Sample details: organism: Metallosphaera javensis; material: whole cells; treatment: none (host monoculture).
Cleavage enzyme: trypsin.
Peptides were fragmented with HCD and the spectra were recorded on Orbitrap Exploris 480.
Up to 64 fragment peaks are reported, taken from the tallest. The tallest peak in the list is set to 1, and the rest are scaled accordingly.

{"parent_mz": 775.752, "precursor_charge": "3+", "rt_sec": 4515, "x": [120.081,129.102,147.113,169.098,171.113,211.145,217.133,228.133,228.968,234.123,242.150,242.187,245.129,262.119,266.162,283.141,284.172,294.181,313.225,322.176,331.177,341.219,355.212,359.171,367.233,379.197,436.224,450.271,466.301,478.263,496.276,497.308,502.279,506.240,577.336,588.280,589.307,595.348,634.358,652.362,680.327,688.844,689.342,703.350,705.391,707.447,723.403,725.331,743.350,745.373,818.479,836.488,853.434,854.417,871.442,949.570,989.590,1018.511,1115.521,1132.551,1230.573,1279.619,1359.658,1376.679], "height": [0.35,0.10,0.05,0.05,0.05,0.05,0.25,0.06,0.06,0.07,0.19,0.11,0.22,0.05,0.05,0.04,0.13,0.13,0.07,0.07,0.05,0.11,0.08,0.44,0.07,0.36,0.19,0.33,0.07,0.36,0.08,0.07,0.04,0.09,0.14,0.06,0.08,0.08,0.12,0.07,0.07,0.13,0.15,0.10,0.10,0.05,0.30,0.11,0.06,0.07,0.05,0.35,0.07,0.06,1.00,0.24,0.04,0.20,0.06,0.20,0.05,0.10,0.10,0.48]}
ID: EPLGVVGAILPFNFPANSFAHK
Conf.: 0.99
Other contenders: none found
Modified residues: none
Calculated mass: 2324.2317 Da
Bond coverage: 16 of 21
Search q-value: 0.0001
Precursor neutral mass: 2324.234 Da
Peak identities: y1 at 147.113, y2 at 284.172, y3 at 355.212, y4 at 502.279, y5 at 589.307, y6 at 703.350, y8 at 871.442, y8++ at 436.224, y9 at 1018.511, y10 at 1132.551, y11 at 1279.619, y12 at 1376.679, y12++ at 688.844, y13++ at 745.373, b5 at 496.276, b6 at 595.348, b7 at 652.362, b8 at 723.403, b9 at 836.488, b10 at 949.570, y1-H2O at 129.102, y2-H2O at 266.162, y8-H2O at 853.434, y8-NH3 at 854.417, y10-NH3 at 1115.521, y12-NH3 at 1359.658, y12-NH3++ at 680.327, b3-H2O at 322.176, b4-H2O at 379.197, b5-H2O at 478.263, b6-H2O at 577.336, b7-H2O at 634.358, b8-H2O at 705.391, b9-H2O at 818.479, internal-PA at 169.098, internal-LG at 171.113, internal-PL at 211.145, internal-PF-CO at 217.133, internal-VGA at 228.133, internal-FN-CO at 234.123, internal-GAI at 242.150, internal-PF at 245.129, internal-FN at 262.119, internal-PAN at 283.141, internal-VGAI at 341.219, internal-PFN at 359.171, internal-PLGV at 367.233, internal-PLGVV at 466.301, internal-PFNF at 506.240, internal-PANSFA at 588.280, imm F at 120.081, y12++ isotope at 689.342